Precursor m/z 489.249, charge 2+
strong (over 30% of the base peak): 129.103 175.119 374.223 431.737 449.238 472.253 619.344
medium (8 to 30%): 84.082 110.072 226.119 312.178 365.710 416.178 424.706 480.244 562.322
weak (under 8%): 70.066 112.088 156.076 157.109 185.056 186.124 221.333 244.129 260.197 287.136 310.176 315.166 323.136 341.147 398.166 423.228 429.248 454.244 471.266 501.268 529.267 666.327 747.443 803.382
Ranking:
1) DDKGIHHR (high, 99%)
Modified residues: none
Formula: C40H64N16O13
Calculated monoisotopic mass: 976.4839 Da
Taxon: Homo sapiens
Observed mass: 976.483 Da
Order taken from the database: none
Peak labels: y1 = 175.119, y2 = 312.178, y3 = 449.238, y4 = 562.322, y5 = 619.344, y5²⁺ = 310.176, y6 = 747.443, y6²⁺ = 374.223, y7²⁺ = 431.737, b4 = 416.178, b5 = 529.267, b6 = 666.327, b7 = 803.382, y1-H2O = 157.109, y6-NH3²⁺ = 365.710, y7-NH3²⁺ = 423.228, b3-H2O = 341.147, b4-H2O = 398.166, a5 = 501.268, p-H2O²⁺ = 480.244, internal KG = 186.124, internal DK = 244.129, immonium K-NH3 = 84.082, immonium H = 110.072, immonium R-NH3 = 112.088

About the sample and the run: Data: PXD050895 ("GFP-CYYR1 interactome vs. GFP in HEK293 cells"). Taxon: Homo sapiens. Sample details: strain: HEK293; material: cell lysate; extract: GFP-Trap affinity pull-down. The peptides come from proteins digested with trypsin. Note that the data were acquired on Q Exactive HF-X with HCD fragmentation.